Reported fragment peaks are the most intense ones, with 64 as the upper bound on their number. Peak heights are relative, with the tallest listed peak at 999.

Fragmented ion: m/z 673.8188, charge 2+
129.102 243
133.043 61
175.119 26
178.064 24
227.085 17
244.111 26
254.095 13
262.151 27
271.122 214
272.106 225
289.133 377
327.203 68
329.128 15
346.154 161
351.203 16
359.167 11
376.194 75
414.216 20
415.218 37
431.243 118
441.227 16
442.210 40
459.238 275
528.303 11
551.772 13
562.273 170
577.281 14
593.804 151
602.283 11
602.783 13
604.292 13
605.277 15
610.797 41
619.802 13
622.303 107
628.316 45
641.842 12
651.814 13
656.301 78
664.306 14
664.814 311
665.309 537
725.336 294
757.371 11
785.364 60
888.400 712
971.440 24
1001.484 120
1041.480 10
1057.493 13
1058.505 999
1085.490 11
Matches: {"C[+57.0215]KGIYYWNSR": "high, 99%"}
Modified residues: carbamidomethylation on C1; Intensity explained: 87%
Peak annotations: 1058.505 y8, 888.400 y6, 665.309 precursor-NH3(2+), 289.133 b2, 664.814 precursor-H2O(2+), 725.336 y5, 459.238 b4, 272.106 b2-NH3, 271.122 b2-H2O, 562.273 y4, 346.154 b3, 593.804 y9(2+), 1001.484 y7, 431.243 a4, 622.303 b5, 376.194 y3, 133.043 a1, 785.364 b6, 442.210 b4-NH3, 262.151 y2, 175.119 y1, 971.440 b7, 441.227 b4-H2O, 329.128 b3-NH3, 605.277 b5-NH3, 1057.493 a8, 604.292 b5-H2O, 359.167 y3-NH3, 757.371 a6, 1085.490 b8, 1041.480 y8-NH3

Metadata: Recorded for this sample: run type: standard. Fragmentation was done with HCD. Source: synthetic peptides.